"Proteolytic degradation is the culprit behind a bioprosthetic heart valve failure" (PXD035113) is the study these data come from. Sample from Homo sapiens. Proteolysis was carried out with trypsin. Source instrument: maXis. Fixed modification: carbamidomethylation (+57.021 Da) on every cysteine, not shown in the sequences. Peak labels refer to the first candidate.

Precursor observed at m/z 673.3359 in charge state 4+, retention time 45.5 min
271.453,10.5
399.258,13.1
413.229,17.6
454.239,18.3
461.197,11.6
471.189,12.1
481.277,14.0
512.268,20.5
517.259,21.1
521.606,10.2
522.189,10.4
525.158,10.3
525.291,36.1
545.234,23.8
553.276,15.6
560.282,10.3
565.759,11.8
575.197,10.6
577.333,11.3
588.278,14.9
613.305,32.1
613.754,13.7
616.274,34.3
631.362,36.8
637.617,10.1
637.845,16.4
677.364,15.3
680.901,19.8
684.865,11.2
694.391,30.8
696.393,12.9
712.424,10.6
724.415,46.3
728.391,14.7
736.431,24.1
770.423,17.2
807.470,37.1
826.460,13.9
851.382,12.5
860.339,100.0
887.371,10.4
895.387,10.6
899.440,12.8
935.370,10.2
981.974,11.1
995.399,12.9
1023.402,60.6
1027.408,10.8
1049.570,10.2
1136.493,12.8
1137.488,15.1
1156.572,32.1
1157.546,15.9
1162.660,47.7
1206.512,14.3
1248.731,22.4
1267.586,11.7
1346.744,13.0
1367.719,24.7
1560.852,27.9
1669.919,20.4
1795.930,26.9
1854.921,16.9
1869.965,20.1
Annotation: none made
Plausible peptides: not identified